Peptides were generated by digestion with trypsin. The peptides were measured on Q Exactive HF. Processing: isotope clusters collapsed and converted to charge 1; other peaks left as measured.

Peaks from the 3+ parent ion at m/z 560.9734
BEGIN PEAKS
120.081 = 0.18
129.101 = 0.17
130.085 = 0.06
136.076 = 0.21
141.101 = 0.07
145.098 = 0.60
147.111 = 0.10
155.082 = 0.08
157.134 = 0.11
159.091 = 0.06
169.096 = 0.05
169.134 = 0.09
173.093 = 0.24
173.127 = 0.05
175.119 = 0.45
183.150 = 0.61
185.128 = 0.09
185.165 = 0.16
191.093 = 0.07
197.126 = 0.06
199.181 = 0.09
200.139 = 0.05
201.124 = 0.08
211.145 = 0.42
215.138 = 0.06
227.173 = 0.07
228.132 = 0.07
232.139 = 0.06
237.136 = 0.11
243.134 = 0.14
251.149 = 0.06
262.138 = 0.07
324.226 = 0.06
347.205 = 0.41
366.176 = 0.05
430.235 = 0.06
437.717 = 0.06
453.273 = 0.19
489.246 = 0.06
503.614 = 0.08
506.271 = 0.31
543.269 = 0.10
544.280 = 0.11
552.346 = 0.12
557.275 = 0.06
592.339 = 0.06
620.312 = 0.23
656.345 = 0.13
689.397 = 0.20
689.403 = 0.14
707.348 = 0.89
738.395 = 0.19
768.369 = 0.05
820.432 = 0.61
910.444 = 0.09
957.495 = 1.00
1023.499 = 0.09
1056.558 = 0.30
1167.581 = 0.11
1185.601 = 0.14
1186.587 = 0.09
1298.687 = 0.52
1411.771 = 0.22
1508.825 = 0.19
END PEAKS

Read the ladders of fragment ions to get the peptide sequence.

The 3+ precursor ion, m/z 560.9734, has neutral mass 1679.898 Da.

Series: y; read from: C-terminus; start: water plus a proton (19.018):
y1 175.119: +156.101 = R
y 506.271: +331.152 = an unassigned stretch
y 620.312: +114.041 = N
y 707.348: +87.036 = S
y 820.432: +113.084 = L/I
y 957.495: +137.063 = H
y 1056.558: +99.063 = V
y 1185.601: +129.043 = E
y 1298.687: +113.086 = L/I
y 1411.771: +113.084 = L/I
y 1508.825: +97.054 = P
From: last y ion; to: whole peptide (MH+); difference: 172.08 = possibly A + T

Together the steps give [172.08 Da]PLLEVHLSN[331.152 Da]R, with each open stretch written as its mass. Read L as L or I.

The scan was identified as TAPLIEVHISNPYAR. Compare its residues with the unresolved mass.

TA accounts for the 172.08 gap (calc. 172.085).
PYA accounts for the 331.152 gap (calc. 331.153).
The peptide's calculated mass is 1679.900 Da.

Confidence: 0.99
Matched peaks: imm Y (136.076) | internal AP-CO (141.101) | a2 (145.098) | b2-H2O (155.082) | internal AP (169.096) | b2 (173.093) | internal IS-CO (173.127) | y1 (175.119) | internal PL-CO (183.150) | internal IS (201.124) | internal PL (211.145) | internal IE-CO (215.138) | internal VH (237.136) | internal IE (243.134) | internal HI (251.149) | internal PLI (324.226) | internal EVH (366.176) | internal PLIE (453.273) | y4-NH3 (489.246) | y13+++ (503.614) | y4 (506.271) | y5 (620.312) | internal PLIEVH (689.397) | y6 (707.348) | y7 (820.432) | y8 (957.495) | y9 (1056.558) | y10-H2O (1167.581) | y10 (1185.601) | y11 (1298.687) | y12 (1411.771) | y13 (1508.825)